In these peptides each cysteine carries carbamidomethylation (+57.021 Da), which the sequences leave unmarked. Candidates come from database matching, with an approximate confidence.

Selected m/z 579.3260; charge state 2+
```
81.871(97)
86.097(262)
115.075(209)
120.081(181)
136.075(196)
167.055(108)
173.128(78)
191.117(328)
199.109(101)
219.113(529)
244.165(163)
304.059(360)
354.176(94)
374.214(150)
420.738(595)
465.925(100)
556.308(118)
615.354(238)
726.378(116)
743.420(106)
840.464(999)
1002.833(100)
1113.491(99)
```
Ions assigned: imm L/I = 86.097, imm F = 120.081, a2 = 191.117, b2 = 219.113, internal-PQQ = 354.176, y4 = 374.214, y8 2+ = 420.738, y6 = 615.354, y7-NH3 = 726.378, y7 = 743.420, y8 = 840.464
Proposed sequence: AFVPQQLAAGR, 0.99
Modified residues: none
Chemical formula: C52H84N16O14
Monoisotopic mass: 1156.6353 Da
Mass error: +1.9 ppm
Bonds covered: 5 of 10
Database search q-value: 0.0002
Protein's organism: Toxoplasma gondii
Order not fixed by the main ion series: A1-F2, Q6-L7, A8-R11

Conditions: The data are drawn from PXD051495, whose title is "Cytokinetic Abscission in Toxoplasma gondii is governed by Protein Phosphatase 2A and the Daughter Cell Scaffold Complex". The specimen is from Toxoplasma gondii. The study characterizes a predicted protein phosphatase 2A complex (PP2A-2) and Daughter Cell Scaffold proteins needed for cytokinetic abscission in Toxoplasma gondii tachyzoites. Co-immunoprecipitation of epitope-tagged PP2A-A2 (myc) and PP2A-C2 (Ty) from conditional knockdown strains, with the parental DiCre strain as control, was analysed by mass spectrometry to find interacting partners, in one biological replicate; the soluble input fraction was also analysed. Proteolysis was carried out with trypsin. Run on Q Exactive HF.